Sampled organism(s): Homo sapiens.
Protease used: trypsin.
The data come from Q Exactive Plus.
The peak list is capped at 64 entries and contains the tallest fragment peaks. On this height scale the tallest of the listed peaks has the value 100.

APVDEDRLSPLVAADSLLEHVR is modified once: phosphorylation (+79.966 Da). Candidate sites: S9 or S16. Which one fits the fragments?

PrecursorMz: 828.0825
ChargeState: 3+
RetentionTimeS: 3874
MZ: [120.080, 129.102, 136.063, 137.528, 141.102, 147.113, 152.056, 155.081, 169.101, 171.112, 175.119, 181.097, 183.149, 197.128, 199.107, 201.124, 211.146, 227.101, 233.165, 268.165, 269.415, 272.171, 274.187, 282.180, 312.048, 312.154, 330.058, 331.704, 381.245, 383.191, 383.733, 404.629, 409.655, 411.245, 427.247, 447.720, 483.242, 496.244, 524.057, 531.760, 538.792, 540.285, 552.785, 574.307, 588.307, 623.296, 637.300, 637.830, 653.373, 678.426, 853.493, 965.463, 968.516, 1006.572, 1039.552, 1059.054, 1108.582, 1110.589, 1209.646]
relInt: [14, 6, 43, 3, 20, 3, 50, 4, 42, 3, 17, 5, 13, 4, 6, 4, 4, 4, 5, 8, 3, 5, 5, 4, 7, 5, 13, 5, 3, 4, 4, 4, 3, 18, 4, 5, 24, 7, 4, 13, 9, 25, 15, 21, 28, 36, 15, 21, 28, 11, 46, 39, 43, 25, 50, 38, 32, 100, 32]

y7 at 853.493, y9 at 1039.552 and y10 at 1110.589 can be explained by S9 but not by S16. The location is S9: APVDEDRLS(+79.97)PLVAADSLLEHVR.

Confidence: 99%
Peaks accounted for:
175.119	y1
274.187	y2
411.245	y3
540.285	y4
653.373	y5
383.733	y6++
853.493	y7
427.247	y7++
968.516	y8
1039.552	y9
1110.589	y10
1209.646	y11
268.165	b3
383.191	b4
637.300	b11++
1059.054	y19-H3PO4++
1108.582	y20-H3PO4++
965.463	b9-H3PO4
483.242	b9-H3PO4++
531.760	b10-H3PO4++
588.307	b11-H3PO4++
141.102	a2
171.112	internal VA
183.149	internal PL-CO
197.128	internal PV
201.124	internal SL
211.146	internal PL
312.154	internal PVD